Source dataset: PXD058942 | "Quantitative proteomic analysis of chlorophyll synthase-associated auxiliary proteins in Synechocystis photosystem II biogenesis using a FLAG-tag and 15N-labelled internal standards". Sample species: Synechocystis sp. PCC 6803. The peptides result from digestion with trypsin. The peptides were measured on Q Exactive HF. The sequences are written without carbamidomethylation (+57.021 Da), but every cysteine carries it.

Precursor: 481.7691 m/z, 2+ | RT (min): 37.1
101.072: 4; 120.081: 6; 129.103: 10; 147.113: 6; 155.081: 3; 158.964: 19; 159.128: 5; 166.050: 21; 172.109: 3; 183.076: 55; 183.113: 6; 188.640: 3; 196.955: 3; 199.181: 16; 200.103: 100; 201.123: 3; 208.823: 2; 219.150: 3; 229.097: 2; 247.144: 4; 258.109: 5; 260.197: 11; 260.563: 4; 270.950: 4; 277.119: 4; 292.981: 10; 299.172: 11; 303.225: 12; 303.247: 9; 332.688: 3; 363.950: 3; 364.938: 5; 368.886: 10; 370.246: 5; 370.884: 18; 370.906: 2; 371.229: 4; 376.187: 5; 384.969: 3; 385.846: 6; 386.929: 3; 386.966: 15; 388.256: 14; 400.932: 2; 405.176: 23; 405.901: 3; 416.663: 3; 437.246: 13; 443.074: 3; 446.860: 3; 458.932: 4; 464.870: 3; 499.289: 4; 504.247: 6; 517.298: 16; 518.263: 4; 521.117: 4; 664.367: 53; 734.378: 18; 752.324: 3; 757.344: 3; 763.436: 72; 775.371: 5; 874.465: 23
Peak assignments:
b2	200.103
y6	763.436
b2-NH3	183.076
y5	664.367
int(FEQ)	405.176
y7-NH3	874.465
y4	517.298
y3	388.256
y7-H2O++	437.246
b3	299.172
y2	260.197
y1-H2O	129.103
imm F	120.081
int(QVFE)	504.247
y1	147.113
int(EQ)	258.109
y3-H2O	370.246
int(VFE)	376.187
int(VF)	247.144
imm Q	101.072
y4-H2O	499.289
int(FEQL)	518.263
y3-NH3	371.229
int(FE)	277.119
a2	172.109
int(VF-CO)	219.150
y5++	332.688
Possible identities:
- AQVFEQLK: 99%
Modifications: none
Elemental formula: C44H71N11O13
Residues the ladder does not order: A1-Q2